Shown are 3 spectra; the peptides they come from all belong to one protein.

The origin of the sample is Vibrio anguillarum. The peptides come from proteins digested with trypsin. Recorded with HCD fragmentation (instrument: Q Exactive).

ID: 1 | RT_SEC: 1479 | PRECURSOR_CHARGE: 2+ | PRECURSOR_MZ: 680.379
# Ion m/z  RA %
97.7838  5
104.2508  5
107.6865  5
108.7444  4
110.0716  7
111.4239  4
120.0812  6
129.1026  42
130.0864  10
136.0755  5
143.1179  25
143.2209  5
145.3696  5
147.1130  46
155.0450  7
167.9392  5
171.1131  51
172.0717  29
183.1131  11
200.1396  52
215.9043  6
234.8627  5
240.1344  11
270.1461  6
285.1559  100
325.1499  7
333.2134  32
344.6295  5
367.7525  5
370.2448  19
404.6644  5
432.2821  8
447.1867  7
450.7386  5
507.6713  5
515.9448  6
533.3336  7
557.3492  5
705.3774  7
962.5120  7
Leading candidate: IGNLGSLGDTVSVK (prob. 0.99)
Matched peaks:
- 129.1026: y_1-H2O
- 130.0864: y_1-NH3
- 143.1179: a_2
- 147.1130: y_1
- 171.1131: b_2
- 172.0717: int GN
- 285.1559: b_3
- 333.2134: y_3
- 432.2821: y_4
- 533.3336: y_5
- 705.3774: y_7
- 962.5120: y_10

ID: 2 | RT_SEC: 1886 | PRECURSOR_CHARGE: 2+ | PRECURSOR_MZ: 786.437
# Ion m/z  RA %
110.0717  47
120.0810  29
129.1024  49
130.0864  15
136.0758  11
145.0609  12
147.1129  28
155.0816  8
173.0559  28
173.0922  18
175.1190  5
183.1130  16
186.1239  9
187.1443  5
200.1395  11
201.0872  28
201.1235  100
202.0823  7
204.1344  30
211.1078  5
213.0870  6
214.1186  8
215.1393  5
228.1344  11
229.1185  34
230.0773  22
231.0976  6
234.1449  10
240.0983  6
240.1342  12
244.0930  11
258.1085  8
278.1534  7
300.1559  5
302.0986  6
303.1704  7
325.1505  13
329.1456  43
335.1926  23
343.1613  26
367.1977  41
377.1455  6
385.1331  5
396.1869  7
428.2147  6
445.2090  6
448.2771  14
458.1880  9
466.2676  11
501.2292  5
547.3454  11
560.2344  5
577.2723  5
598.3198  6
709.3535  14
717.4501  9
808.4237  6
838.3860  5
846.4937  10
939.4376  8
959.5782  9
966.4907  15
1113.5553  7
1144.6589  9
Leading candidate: AEQVNALEAVVITSK (prob. 0.99)
Matched peaks:
- 129.1024: y_1-H2O
- 130.0864: y_1-NH3
- 147.1129: y_1
- 173.0922: a_2
- 201.0872: b_2
- 234.1449: y_2
- 300.1559: int EAV
- 329.1456: b_3
- 335.1926: y_3
- 428.2147: b_4
- 448.2771: y_4
- 547.3454: y_5
- 709.3535: b_7-NH3
- 717.4501: y_7
- 846.4937: y_8
- 959.5782: y_9
- 1144.6589: y_11
Further peaks fit a co-eluting peptide: DLNDFGTVNEVYGK (2+, m/z 785.87): y_2 204.1344, b_2 229.1185, b_3 343.1613, y_3 367.1977, b_4 458.1880, y_4 466.2676, y_7 808.4237, y_9 966.4907, y_10 1113.5553

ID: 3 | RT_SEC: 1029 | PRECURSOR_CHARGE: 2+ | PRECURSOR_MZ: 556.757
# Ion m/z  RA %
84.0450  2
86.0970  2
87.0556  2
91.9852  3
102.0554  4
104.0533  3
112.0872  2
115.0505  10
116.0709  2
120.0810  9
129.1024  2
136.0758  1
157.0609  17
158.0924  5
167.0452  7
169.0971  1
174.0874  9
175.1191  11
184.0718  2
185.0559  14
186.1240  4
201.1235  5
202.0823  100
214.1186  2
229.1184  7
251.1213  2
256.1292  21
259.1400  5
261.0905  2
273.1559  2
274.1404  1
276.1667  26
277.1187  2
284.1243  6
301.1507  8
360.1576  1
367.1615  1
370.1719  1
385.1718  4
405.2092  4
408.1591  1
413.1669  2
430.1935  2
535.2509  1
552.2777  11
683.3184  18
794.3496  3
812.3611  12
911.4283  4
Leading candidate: SNVEMFETR (prob. 0.99)
Matched peaks:
- 84.0450: Imm-E-H2O
- 87.0556: Imm-N
- 102.0554: Imm-E
- 104.0533: Imm-M
- 112.0872: Imm-R-NH3
- 120.0810: Imm-F
- 158.0924: y_1-NH3
- 174.0874: a_2
- 175.1191: y_1
- 184.0718: b_2-H2O
- 185.0559: b_2-NH3
- 186.1240: int NV-CO
- 201.1235: int VE-CO
- 202.0823: b_2
- 214.1186: int NV
- 229.1184: int VE
- 259.1400: y_2-NH3
- 261.0905: int EM
- 273.1559: a_3
- 276.1667: y_2
- 277.1187: int FE
- 284.1243: b_3-NH3
- 301.1507: b_3
- 360.1576: int VEM
- 405.2092: y_3
- 408.1591: int EMF
- 413.1669: b_4-NH3
- 430.1935: b_4
- 535.2509: y_4-NH3
- 552.2777: y_4
- 683.3184: y_5
- 794.3496: y_6-H2O
- 812.3611: y_6
- 911.4283: y_7

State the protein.
Large ribosomal subunit protein bL9 (rplI, A0A191W131).

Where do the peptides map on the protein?
IGNLGSLGDTVSVK (9-22), SNVEMFETR (42-50), AEQVNALEAVVITSK (69-83).

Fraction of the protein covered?
The covered part amounts to 38 of 149 residues (26%).